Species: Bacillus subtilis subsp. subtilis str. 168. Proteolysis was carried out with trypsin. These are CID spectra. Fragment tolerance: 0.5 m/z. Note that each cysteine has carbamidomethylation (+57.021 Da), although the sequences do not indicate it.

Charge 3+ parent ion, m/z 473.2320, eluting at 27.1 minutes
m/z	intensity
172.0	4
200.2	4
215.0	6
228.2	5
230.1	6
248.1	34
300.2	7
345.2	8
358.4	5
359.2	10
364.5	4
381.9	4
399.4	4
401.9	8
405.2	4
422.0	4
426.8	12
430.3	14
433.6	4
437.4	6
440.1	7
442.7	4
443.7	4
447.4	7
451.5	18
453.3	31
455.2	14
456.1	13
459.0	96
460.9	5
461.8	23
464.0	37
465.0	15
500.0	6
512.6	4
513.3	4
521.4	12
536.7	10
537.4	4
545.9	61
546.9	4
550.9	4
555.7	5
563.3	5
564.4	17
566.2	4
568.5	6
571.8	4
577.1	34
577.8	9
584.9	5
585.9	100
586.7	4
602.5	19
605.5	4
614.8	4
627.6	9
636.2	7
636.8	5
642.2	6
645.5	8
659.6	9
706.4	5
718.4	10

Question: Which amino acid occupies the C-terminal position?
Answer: Lysine, symbol K.

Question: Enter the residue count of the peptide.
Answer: 12 residues in total.

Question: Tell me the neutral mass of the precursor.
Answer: Mass (neutral) 1416.674 Da, computed as (m/z − 1.00728) × 3.

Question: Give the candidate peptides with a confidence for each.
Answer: (carb)-GNLHTGRFDETK (confidence 90%)

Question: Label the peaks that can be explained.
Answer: {"215.0": "b2", "248.1": "y2", "300.2": "a3", "359.2": "y3-H2O", "401.9": "y10^3", "426.8": "y7^2", "464.0": "b8^2", "521.4": "b9^2", "536.7": "y9-H2O^2", "545.9": "y9^2", "566.2": "b5", "585.9": "b10^2", "602.5": "y10^2", "627.6": "b11-H2O^2", "659.6": "y11^2"}

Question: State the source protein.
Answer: D-alanyl-D-alanine carboxypeptidase DacA (dacA, P08750), residues 289 to 300.

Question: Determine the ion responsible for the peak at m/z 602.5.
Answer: Assignment for m/z 602.5: y10^2, i.e. the last 10 residues (LHTGRFDETK), charge 2+.